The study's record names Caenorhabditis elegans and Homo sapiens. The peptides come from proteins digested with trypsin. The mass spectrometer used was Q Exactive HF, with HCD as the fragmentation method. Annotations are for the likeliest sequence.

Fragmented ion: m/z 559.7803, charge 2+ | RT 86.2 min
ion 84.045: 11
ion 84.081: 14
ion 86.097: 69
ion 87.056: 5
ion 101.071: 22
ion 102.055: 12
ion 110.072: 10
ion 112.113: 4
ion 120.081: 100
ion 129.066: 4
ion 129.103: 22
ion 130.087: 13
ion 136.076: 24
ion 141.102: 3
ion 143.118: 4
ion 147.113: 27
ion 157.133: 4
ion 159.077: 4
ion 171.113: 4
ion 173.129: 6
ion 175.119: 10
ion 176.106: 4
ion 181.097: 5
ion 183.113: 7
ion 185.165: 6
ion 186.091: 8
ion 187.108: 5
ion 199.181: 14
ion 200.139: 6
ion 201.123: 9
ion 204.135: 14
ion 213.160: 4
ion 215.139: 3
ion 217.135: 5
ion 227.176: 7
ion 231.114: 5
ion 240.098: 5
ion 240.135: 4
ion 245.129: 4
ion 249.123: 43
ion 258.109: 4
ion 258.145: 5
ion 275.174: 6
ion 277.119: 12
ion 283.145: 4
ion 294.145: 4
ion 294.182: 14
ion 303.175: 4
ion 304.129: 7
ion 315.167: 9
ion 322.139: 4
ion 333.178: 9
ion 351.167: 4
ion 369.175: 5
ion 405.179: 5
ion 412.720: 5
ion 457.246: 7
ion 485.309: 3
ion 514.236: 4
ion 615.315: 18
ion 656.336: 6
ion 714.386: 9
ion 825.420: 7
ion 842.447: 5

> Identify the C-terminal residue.
K, that is, lysine.

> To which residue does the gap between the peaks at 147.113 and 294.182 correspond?
It works out to 147.069, which fits phenylalanine (F) (residue mass 147.068).

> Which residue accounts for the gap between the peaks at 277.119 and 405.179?
gap=128.060; residue=glutamine (Q); residue mass=128.059

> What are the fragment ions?
- Imm-E-H2O, 84.045
- Imm-K-NH3, 84.081
- Imm-Q, 101.071
- Imm-E, 102.055
- Imm-F, 120.081
- y1-H2O, 129.103
- y1-NH3, 130.087
- Imm-Y, 136.076
- y1, 147.113
- GT internal, 159.077
- EQ-H2O internal, 240.098
- VGT-H2O internal, 240.135
- a2, 249.123
- EQ internal, 258.109
- VGT internal, 258.145
- b2, 277.119
- y2, 294.182
- GTY-H2O internal, 304.129
- GTY internal, 322.139
- b3, 405.179
- y7-H2O++, 412.720
- y3, 457.246
- y5, 615.315
- y6, 714.386
- y7-NH3, 825.420
- y7, 842.447

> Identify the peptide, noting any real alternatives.
FEQVGTYFK
Confidence in the match: near certain
Other contenders: none